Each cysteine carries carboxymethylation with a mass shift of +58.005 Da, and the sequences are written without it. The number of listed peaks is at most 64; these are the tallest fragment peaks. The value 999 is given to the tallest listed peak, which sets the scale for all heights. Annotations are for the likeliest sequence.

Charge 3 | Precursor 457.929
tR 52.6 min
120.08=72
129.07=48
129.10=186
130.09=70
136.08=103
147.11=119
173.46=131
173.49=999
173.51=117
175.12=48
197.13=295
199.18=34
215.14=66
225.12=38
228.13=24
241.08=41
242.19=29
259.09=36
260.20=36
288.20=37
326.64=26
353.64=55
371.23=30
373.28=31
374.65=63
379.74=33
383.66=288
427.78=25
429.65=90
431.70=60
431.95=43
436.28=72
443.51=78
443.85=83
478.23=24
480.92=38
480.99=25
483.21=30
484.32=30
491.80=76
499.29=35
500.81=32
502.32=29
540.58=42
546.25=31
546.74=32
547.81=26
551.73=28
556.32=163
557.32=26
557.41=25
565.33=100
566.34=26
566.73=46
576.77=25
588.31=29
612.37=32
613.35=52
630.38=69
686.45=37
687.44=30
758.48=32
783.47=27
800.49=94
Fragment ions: 129.10 (y1-H2O), 130.09 (y1-NH3), 147.11 (y1), 215.14 (a2), 225.12 (b2-H2O), 242.19 (y2-H2O), 260.20 (y2), 371.23 (y6-NH3²⁺), 373.28 (y3), 379.74 (y6²⁺), 427.78 (y7-NH3²⁺), 436.28 (y7²⁺), 483.21 (b4-H2O), 491.80 (y8-H2O²⁺), 499.29 (internal ELKQ), 500.81 (y8²⁺), 502.32 (y4), 556.32 (y9-H2O²⁺), 565.33 (y9²⁺), 612.37 (y5-H2O), 613.35 (y5-NH3), 630.38 (y5), 758.48 (y6)
Putative IDs:
1. EIEELKQELIK, probability 99%
PTMs: none
Calculated monoisotopic mass: 1370.7657 Da
Neutral mass: 1370.765 Da
Stretches of unproven order: E1-I2

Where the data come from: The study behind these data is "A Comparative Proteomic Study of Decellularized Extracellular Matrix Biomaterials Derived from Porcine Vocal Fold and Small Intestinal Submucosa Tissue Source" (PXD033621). The sample under study is from Sus scrofa. Recorded for this sample: material: vocal fold; treatment: decellularized. Protease: trypsin. MS/MS acquired on Orbitrap Fusion.